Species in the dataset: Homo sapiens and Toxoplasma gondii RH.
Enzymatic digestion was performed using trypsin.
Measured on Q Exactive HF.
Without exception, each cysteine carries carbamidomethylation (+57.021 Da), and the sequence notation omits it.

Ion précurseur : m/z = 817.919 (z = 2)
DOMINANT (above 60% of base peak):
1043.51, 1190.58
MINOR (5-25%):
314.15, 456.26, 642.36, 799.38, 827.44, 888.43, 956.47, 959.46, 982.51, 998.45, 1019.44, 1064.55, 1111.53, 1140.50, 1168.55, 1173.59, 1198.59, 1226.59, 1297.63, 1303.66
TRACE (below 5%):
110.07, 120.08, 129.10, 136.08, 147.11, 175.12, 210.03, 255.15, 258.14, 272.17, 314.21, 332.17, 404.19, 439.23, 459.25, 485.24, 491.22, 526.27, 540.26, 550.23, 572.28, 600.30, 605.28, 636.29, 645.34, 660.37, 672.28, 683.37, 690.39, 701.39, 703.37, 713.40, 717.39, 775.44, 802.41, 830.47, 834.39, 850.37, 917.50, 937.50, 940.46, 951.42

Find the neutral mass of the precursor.
Neutral mass = 2 × (m/z − 1.00728) = 1633.823 Da.

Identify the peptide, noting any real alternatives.
MSLLFSENASVPSPR [very strong]

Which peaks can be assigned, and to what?
mz,ion
175.12,y1
272.17,y2
456.26,y4
642.36,y6
713.40,y7
827.44,y8
956.47,y9
1043.51,y10
1190.58,y11
1303.66,y12
332.17,b3
255.15,y2-17
439.23,y4-17
314.15,b3-18
258.14,int. ASV
314.21,int. SLL
120.08,Imm-F